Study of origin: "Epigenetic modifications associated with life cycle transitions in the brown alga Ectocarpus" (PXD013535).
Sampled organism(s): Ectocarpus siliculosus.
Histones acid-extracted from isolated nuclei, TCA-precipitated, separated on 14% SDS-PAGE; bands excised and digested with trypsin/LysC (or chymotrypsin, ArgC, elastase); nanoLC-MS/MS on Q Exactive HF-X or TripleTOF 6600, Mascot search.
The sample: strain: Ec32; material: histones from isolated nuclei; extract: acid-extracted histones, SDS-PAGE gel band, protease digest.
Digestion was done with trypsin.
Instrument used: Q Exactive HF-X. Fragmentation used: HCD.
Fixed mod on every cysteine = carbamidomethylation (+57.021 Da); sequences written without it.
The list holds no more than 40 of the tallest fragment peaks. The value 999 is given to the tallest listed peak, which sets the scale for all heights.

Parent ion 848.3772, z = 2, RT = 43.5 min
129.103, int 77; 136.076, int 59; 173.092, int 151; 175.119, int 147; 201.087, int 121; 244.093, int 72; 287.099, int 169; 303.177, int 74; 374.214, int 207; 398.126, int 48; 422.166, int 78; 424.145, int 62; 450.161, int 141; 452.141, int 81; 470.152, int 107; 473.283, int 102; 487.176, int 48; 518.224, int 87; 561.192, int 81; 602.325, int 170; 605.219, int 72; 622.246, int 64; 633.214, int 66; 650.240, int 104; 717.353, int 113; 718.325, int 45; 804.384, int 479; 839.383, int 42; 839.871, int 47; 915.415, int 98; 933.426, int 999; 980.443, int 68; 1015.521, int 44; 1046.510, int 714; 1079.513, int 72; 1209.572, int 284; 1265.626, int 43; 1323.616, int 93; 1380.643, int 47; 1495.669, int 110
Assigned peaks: 933.426 -> y8, 1046.510 -> y9, 804.384 -> y7, 1209.572 -> y10, 374.214 -> y3, 602.325 -> y5, 287.099 -> int(N[+0.9840]GN), 173.092 -> a2, 175.119 -> y1, 450.161 -> int(N[+0.9840]GNY), 201.087 -> b2, 717.353 -> y6, 1495.669 -> y13, 470.152 -> b5-NH3, 650.240 -> b6, 473.283 -> y4, 915.415 -> y8-H2O, 1323.616 -> y11, 303.177 -> y2, 633.214 -> b6-NH3, 622.246 -> a6, 136.076 -> immonium Y, 487.176 -> b5, 839.871 -> precursor-NH3²⁺, 1380.643 -> y12
Peptide: AEN[+0.9840]GNYIESDEVAQR
Chance of being right: 99%
Precursor error: +0.9 ppm
Share of listed intensity explained: 83%
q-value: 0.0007
Protein match: EsV-1-166 (Esi_0114_0016, D8LD65)
Position in protein: 83-97
Taxon: Ectocarpus siliculosus
Order not shown by the fragments: A1-E2